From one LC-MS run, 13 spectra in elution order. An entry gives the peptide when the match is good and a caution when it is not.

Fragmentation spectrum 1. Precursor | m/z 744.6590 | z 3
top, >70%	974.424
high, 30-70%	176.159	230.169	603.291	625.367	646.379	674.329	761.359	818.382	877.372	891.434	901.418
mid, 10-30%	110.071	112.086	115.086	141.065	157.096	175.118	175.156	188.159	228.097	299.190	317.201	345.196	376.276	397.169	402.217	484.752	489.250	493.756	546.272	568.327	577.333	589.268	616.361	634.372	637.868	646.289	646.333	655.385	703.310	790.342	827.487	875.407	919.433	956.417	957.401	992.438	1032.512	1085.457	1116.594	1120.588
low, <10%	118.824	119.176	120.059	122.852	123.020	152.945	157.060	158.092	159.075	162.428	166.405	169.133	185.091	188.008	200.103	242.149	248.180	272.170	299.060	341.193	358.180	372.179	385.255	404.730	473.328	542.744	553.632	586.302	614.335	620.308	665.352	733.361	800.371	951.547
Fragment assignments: 112.09 imm(R-NH3), 141.07 internal AS-H2O, 157.10 internal PS-CO, 158.09 y1-NH3, 159.08 internal AS, 175.12 y1, 185.09 internal PS, 230.17 tag ion, 242.15 internal LQ, 317.20 a1, 345.20 b1, 358.18 y3-H3PO4, 402.22 b2, 489.25 b3, 546.27 b4, 589.27 y6-H3PO4, 603.29 b5, 646.29 y7-H3PO4, 646.33 a6, 674.33 b6, 703.31 y8-H3PO4, 733.36 a7, 761.36 b7, 790.34 y9-H3PO4, 800.37 b8-H2O, 818.38 b8, 877.37 y10-H3PO4, 891.43 a9, 901.42 b9-H2O, 919.43 b9, 974.42 y11-H3PO4, 1032.51 b10
Best match: [TMT6plex]-DGSGGASGTLQPSSGGGSSNS[Phospho]R, likely, 70%; or [TMT6plex]-DGSGGASGTLQPSSGGGSS[Phospho]NSR, long shot, 15%; or [TMT6plex]-DGSGGASGTLQPSSGGGS[Phospho]SNSR, long shot, 10%
The fragments leave the site open.
Taxon: Homo sapiens

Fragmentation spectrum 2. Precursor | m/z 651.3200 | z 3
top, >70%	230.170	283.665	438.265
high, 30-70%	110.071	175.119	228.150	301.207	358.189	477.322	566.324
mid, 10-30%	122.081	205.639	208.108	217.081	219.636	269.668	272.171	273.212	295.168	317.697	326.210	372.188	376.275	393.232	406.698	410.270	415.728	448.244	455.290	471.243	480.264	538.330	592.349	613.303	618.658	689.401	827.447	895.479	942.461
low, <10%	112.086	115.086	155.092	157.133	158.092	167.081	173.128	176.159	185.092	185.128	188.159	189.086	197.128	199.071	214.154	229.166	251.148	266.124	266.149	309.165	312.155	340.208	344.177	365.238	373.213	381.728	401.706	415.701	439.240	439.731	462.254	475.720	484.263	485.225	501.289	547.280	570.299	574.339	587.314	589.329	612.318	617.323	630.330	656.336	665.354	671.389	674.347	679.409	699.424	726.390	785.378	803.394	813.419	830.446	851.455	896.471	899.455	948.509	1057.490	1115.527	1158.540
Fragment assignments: 110.07 imm(H), 112.09 imm(R-NH3), 158.09 y1-NH3, 175.12 y1, 189.09 internal TD-CO, 199.07 internal TD-H2O, 217.08 internal TD, 219.64 b2^2+, 230.17 tag ion, 251.15 y4-H3PO4^2+, 266.12 internal HQ, 273.21 a1, 283.67 b3^2+, 301.21 b1, 340.21 b4^2+, 381.73 b5-H2O^2+, 410.27 a2, 415.73 y7-H3PO4^2+, 438.27 b2, 439.24 b6-H2O^2+, 439.73 b6-NH3^2+, 448.24 b6^2+, 501.29 y4-H3PO4, 538.33 a3, 547.28 b8-H2O^2+, 566.32 b3, 618.66 precursor-H3PO4^3+, 630.33 y5-H3PO4, 679.41 b4, 830.45 y7-H3PO4, 895.48 b6
Best match: [TMT6plex]-AHQITDESLES[Phospho]TRR, toss-up, 50%; or [TMT6plex]-AHQITDESLEST[Phospho]RR, toss-up, 40%; or [TMT6plex]-AHQITDES[Phospho]LESTRR, long shot, 5%
The fragments leave the site open.
Taxon: Homo sapiens

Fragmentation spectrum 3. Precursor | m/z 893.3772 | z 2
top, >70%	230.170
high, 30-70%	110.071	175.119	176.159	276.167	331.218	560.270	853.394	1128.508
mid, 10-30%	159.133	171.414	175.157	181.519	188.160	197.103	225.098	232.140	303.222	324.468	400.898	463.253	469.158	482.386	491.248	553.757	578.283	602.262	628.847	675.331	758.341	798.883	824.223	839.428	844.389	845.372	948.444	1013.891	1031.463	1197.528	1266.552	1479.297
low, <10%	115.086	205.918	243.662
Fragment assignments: 110.07 imm(H), 175.12 y1, 197.10 internal SH-CO, 225.10 internal SH, 230.17 tag ion, 276.17 y2, 303.22 a1, 331.22 b1, 463.25 a2, 491.25 b2, 560.27 b3-H3PO4, 758.34 y6, 844.39 precursor-H3PO4^2+, 845.37 y7, 1031.46 y8, 1128.51 y9, 1197.53 y10-H3PO4
Best match: [TMT6plex]-TC[Carbamidomethyl]S[Phospho]PWSHSEETR, near certain, 98%
Cleavages seen: 8 of 11 | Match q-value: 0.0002 | Taxon: Homo sapiens

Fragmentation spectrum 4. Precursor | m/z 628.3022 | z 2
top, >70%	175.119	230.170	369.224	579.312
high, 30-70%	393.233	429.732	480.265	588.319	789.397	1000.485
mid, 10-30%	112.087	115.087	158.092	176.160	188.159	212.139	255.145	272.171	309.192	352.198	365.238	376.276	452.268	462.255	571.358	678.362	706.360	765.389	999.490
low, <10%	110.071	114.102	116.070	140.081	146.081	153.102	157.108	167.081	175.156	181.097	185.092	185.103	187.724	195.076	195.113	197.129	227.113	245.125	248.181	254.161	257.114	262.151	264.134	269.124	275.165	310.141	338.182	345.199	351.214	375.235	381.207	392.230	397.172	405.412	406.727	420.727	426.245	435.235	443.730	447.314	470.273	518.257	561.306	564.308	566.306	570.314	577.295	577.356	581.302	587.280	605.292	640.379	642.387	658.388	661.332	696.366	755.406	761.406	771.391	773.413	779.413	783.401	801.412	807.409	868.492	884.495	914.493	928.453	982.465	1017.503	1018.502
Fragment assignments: 112.09 imm(R-NH3), 157.11 y1-H2O, 158.09 y1-NH3, 167.08 internal SP-H2O, 175.12 y1, 185.09 internal SP, 195.11 internal PP, 230.17 tag ion, 254.16 y2-H2O, 255.15 y2-NH3, 272.17 y2, 351.21 y3-H2O, 352.20 y3-NH3, 365.24 a1, 369.22 y3, 393.23 b1, 452.27 a2, 462.26 b2-H2O, 480.27 b2, 579.31 precursor-H3PO4^2+, 581.30 y5-H3PO4, 678.36 y6-H3PO4, 706.36 b4, 765.39 y7-H3PO4, 789.40 b5-H3PO4
Best match: [TMT6plex]-YSPET[Phospho]PPR, near certain, 99%
Cleavages seen: 6 of 7

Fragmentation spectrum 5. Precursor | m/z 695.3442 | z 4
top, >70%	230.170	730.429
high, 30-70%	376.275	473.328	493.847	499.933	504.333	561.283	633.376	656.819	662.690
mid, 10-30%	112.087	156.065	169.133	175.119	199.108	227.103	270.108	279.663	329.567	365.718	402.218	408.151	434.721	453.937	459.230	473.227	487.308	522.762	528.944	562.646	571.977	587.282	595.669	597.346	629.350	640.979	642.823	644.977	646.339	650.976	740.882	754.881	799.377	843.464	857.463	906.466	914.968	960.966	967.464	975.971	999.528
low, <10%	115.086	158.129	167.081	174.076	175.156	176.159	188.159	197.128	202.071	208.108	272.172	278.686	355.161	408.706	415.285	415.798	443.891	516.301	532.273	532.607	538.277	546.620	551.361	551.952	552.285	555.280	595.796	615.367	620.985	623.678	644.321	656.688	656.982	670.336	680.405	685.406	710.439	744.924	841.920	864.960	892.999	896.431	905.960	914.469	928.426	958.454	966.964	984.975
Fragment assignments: 112.09 imm(R-NH3), 230.17 tag ion, 270.11 internal PGD, 279.66 b3^2+, 355.16 internal PEQ, 365.72 y4^2+, 376.28 y1, 402.22 b2, 408.71 b5^2+, 443.89 b9^3+, 473.23 b6^2+, 487.31 y2-NH3, 504.33 y2, 522.76 b7^2+, 538.28 b12^3+, 587.28 b8^2+, 615.37 y3-H2O, 633.38 y3, 656.82 b9-NH3^2+, 670.34 b4-NH3, 730.43 y4, 754.88 b11-NH3^2+, 799.38 b5-NH3, 928.43 b6-NH3, 975.97 b16-H3PO4^2+, 999.53 y7
Best match: [TMT6plex]-GDREEEVERPVSS[Phospho]PGDPEQK[TMT6plex], likely, 70%; or [TMT6plex]-GDREEEVERPVS[Phospho]SPGDPEQK[TMT6plex], long shot, 15%
The fragments leave the site open.
Taxon: Homo sapiens

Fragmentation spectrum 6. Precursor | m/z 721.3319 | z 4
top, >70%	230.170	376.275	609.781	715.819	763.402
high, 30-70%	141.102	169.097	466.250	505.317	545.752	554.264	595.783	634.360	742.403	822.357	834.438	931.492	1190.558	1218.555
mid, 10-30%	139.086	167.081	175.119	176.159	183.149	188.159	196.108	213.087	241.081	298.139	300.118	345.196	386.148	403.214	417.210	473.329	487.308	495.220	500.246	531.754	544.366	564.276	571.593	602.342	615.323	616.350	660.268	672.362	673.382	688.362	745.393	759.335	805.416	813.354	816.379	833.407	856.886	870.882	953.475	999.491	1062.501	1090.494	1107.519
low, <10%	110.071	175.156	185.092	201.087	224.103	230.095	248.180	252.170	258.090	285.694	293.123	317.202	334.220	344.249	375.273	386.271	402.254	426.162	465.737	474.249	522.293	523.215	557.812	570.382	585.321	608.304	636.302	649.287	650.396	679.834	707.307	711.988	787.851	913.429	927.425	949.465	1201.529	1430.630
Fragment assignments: 141.10 internal PA-CO, 169.10 internal PA, 185.09 internal PD-CO, 201.09 internal EA, 213.09 internal PD, 230.10 internal C[Carbamidomethyl]P-CO, 230.17 tag ion, 258.09 internal C[Carbamidomethyl]P, 298.14 internal PAE, 300.12 internal PDS, 376.28 y1, 386.15 internal PC[Carbamidomethyl]Q, 386.27 b1, 417.21 b5^2+, 465.74 b6^2+, 466.25 y6^2+, 487.31 y2-H2O, 505.32 y2, 545.75 b7^2+, 585.32 b3-NH3, 602.34 b3, 609.78 b8^2+, 616.35 y3-H2O, 634.36 y3, 673.38 b4, 707.31 b10-NH3^2+, 715.82 b10^2+, 745.39 y4-H2O, 759.34 b11^2+, 763.40 y4, 787.85 b12^2+, 805.42 a5, 816.38 b5-NH3, 822.36 b13-H3PO4^2+, 833.41 b5, 834.44 y5, 870.88 b14-H3PO4^2+, 927.43 b15-H3PO4^2+, 931.49 y6, 1062.50 a7, 1090.49 b7, 1190.56 a8, 1201.53 b8-NH3, 1218.56 b8, 1430.63 b10
Best match: [TMT6plex]-RSEAC[Carbamidomethyl]PC[Carbamidomethyl]QPDSGS[Phospho]PLPAEEEK[TMT6plex], near certain, 99%
Cleavages seen: 16 of 20 | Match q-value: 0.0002 | Taxon: Homo sapiens

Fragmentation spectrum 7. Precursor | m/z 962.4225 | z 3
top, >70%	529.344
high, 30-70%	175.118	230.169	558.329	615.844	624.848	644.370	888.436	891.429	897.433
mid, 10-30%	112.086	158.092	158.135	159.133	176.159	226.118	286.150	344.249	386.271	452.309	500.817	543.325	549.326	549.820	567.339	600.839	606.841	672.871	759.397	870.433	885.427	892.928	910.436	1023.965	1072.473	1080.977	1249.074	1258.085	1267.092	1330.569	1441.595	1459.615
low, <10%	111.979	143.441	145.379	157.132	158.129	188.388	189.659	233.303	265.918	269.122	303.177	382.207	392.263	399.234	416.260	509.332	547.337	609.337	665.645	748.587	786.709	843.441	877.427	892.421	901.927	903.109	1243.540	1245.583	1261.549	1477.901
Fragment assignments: 112.09 imm(R-NH3), 158.09 y1-NH3, 175.12 y1, 230.17 tag ion, 286.15 y2-NH3, 303.18 y2, 386.27 b1, 399.23 y3-NH3, 416.26 y3, 500.82 b5-H3PO4^2+, 529.34 y4, 558.33 b6-H3PO4^2+, 615.84 b7-H3PO4^2+, 644.37 y5, 759.40 y6, 870.43 y7-H2O, 888.44 y7, 1243.54 y10-H2O, 1261.55 y10, 1330.57 y11-H3PO4, 1459.62 y12-H3PO4
Best match: [TMT6plex]-RK[TMT6plex]TSS[Phospho]DDES[Phospho]EEDEDDLLQR, likely, 70%; or [TMT6plex]-RK[TMT6plex]TS[Phospho]SDDES[Phospho]EEDEDDLLQR, long shot, 15%; or [TMT6plex]-RK[TMT6plex]T[Phospho]SSDDES[Phospho]EEDEDDLLQR, long shot, 10%
The fragments leave the site open.
Taxon: Homo sapiens

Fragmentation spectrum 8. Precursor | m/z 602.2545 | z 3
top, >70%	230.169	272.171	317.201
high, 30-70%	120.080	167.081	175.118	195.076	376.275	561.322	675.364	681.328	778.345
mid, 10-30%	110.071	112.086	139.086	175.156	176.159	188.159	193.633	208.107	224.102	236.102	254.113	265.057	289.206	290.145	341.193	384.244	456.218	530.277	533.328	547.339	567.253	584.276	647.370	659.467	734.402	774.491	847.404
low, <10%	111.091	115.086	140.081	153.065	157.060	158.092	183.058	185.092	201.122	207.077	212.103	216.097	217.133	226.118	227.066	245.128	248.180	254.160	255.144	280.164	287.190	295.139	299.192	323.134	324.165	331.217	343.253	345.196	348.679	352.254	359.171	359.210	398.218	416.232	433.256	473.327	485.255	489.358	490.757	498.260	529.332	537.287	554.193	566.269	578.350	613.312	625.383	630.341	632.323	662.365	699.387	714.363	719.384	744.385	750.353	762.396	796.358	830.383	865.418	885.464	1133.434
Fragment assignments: 112.09 imm(R-NH3), 120.08 imm(F), 158.09 y1-NH3, 175.12 y1, 230.17 tag ion, 254.16 y2-H2O, 255.14 y2-NH3, 272.17 y2, 289.21 a1, 317.20 b1, 341.19 y3-H3PO4, 359.17 internal PFN, 456.22 y4-H3PO4, 533.33 a3, 554.19 y4, 561.32 b3, 584.28 y5-H3PO4, 647.37 a4, 675.36 b4, 681.33 y6-H3PO4, 734.40 a5, 744.39 b5-H2O, 762.40 b5
Best match: [TMT6plex]-SPFNSPS[Phospho]PQDS[Phospho]PR, likely, 75%; or [TMT6plex]-SPFNS[Phospho]PSPQDS[Phospho]PR, long shot, 20%
The fragments leave the site open.
Taxon: Homo sapiens

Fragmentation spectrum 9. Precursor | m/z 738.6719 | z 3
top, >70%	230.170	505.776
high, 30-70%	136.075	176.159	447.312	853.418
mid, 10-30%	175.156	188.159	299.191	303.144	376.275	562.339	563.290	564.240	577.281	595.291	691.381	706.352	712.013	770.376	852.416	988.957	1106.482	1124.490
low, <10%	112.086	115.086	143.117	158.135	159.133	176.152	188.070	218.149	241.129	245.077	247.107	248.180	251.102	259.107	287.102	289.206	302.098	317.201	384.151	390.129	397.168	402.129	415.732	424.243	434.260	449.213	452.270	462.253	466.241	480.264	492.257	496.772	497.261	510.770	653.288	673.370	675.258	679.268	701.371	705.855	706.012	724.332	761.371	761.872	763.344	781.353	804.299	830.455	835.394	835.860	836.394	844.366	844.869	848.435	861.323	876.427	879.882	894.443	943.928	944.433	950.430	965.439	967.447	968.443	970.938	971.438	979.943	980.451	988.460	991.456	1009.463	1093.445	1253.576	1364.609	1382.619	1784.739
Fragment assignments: 112.09 imm(R-NH3), 136.08 imm(Y), 230.17 tag ion, 245.08 internal DE, 302.10 internal DEG, 376.28 y1, 397.17 b1, 415.73 y5-NH3^2+, 424.24 y5^2+, 447.31 y2, 449.21 internal YRE, 462.25 b2-H3PO4, 496.77 y6-H2O^2+, 497.26 y6-NH3^2+, 505.78 y6^2+, 562.34 y3, 563.29 y7^2+, 564.24 internal DYRE, 577.28 b3-H3PO4, 673.37 y4-H2O, 675.26 b3, 691.38 y4, 705.86 y10^2+, 706.01 precursor-H3PO4^3+, 706.35 precursor-H3PO4^3+ M+1, 761.37 y11-H2O^2+, 761.87 y11-H2O^2+ M+1, 763.34 b5-H3PO4, 770.38 y11^2+, 804.30 b4, 830.46 y5-NH3, 861.32 b5, 876.43 b6-H3PO4, 991.46 b7-H3PO4, 1106.48 b8-H3PO4
Best match: [TMT6plex]-S[Phospho]YDEGLDDYREDAK[TMT6plex], near certain, 99%
Cleavages seen: 11 of 13 | Taxon: Homo sapiens

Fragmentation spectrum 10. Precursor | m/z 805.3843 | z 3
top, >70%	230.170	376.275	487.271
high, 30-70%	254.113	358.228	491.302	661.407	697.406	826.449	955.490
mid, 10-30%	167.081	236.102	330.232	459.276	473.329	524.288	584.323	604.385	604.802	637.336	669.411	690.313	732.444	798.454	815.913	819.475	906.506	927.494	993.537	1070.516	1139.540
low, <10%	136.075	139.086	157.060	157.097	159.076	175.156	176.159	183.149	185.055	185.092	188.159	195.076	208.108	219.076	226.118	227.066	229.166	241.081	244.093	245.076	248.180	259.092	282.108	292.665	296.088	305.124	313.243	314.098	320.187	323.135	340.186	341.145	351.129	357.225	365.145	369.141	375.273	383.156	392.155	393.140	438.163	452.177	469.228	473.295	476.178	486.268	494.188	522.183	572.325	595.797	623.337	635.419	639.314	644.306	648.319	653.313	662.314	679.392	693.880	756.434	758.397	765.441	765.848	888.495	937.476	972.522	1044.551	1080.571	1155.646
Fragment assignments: 157.10 internal PS-CO, 159.08 internal SA, 167.08 internal PS-H2O, 185.09 internal PS, 227.07 internal ED-H2O, 230.17 tag ion, 241.08 internal EE-H2O, 245.08 internal ED, 259.09 internal EE, 330.23 a1, 340.19 internal EPL, 358.23 b1, 376.28 y1, 459.28 a2, 469.23 internal EPLE, 473.30 y2-H2O, 487.27 b2, 491.30 y2, 584.32 b3, 604.39 y3, 661.41 y4, 669.41 a4, 679.39 b4-H2O, 697.41 b4, 732.44 y5, 798.45 a5, 819.48 y6, 826.45 b5, 888.50 y7-H2O, 906.51 y7, 927.49 a6, 937.48 b6-H2O, 955.49 b6, 993.54 y8, 1070.52 b7, 1080.57 y9, 1139.54 b8-H3PO4
Best match: [TMT6plex]-QEPLEEDS[Phospho]PSSSSAGLDK[TMT6plex], near certain, 99%
Cleavages seen: 16 of 17 | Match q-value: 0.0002 | Taxon: Homo sapiens

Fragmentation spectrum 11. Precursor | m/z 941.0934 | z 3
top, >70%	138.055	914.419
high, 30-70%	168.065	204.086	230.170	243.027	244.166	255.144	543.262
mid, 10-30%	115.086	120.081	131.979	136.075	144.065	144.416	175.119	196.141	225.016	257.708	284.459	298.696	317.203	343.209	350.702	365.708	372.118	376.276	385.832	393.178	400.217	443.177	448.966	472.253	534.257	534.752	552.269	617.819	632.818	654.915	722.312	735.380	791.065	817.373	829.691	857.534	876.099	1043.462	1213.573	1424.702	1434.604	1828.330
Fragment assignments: 175.12 y1, 230.17 tag ion, 255.14 y2-NH3, 317.20 b1, 343.21 y3, 365.71 b5-H3PO4^2+, 443.18 internal EPSE, 472.25 y4, 552.27 b10-H3PO4^2+, 817.37 y7, 914.42 y8, 1043.46 y9, 1213.57 y11
Best match: [TMT6plex]-SS[Phospho]STRSGGGDLT[Phospho]LGLEPSEEEAPR, long shot, 30%; or [TMT6plex]-SSS[Phospho]TRSGGGDLT[Phospho]LGLEPSEEEAPR, long shot, 25%; or [TMT6plex]-SSST[Phospho]RSGGGDLT[Phospho]LGLEPSEEEAPR, long shot, 20%
The fragments leave the site open.

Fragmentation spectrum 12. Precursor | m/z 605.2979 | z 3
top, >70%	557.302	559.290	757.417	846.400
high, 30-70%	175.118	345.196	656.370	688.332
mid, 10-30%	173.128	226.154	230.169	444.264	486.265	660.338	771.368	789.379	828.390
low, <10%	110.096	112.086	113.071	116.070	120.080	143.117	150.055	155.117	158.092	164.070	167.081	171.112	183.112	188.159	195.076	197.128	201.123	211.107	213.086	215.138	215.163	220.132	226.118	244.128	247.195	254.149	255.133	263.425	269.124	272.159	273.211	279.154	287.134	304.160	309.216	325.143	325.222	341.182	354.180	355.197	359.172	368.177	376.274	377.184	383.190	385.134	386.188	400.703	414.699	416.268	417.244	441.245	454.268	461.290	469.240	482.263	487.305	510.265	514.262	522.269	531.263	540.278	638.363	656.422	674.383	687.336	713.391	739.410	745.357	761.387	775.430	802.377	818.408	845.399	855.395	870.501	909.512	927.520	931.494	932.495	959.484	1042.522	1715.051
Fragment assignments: 112.09 imm(R-NH3), 143.12 internal GI-CO, 158.09 y1-NH3, 171.11 internal GI, 173.13 internal TV-CO, 175.12 y1, 183.11 internal TV-H2O, 197.13 internal IT-H2O, 201.12 internal TV, 215.14 internal IT, 230.17 tag ion, 254.15 internal TGI-H2O, 272.16 internal TGI, 279.15 y5-H3PO4^2+, 287.13 y2-NH3, 304.16 y2, 345.20 b1, 416.27 a2, 417.24 y3, 444.26 b2, 486.27 y4-H3PO4, 557.30 y5-H3PO4, 559.29 b3, 656.37 y6-H3PO4, 660.34 a4, 688.33 b4, 757.42 y7-H3PO4, 761.39 a5, 771.37 b5-H2O, 789.38 b5, 818.41 a6, 828.39 b6-H2O, 846.40 b6, 855.40 y7, 870.50 y8-H3PO4, 927.52 y9-H3PO4, 931.49 a7, 932.50 a7 M+1, 959.48 b7, 1042.52 b8-H2O
Best match: [TMT6plex]-DVDETGITVAS[Phospho]LER, near certain, 99%
Cleavages seen: 10 of 13 | Taxon: Homo sapiens

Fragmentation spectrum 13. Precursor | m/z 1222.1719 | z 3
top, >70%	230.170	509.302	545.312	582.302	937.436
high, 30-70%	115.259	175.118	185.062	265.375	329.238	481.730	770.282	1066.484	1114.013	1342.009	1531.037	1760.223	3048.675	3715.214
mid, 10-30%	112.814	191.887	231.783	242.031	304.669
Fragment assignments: 175.12 y1, 230.17 tag ion, 329.24 b1, 509.30 b5^2+, 545.31 b3, 582.30 y4, 937.44 y7, 1066.48 y8
Best match: [TMT6plex]-VTDK[TMT6plex]DC[Carbamidomethyl]NES[Phospho]T[Phospho]DNDELEDEPEEPFYR, very likely, 90%
Cleavages seen: 7 of 24 | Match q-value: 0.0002 | Taxon: Homo sapiens

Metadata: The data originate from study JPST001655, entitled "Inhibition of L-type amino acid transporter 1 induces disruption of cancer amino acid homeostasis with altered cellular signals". Sample organism: Homo sapiens. Phosphoproteomics of three human biliary tract cancer cell lines treated briefly with the LAT1 inhibitor JPH203 versus untreated controls. Cells were treated for 15 or 30 minutes to find immediate phosphorylation signaling changes. The peptides come from proteins digested with trypsin. Mass spectrometer: Q Exactive.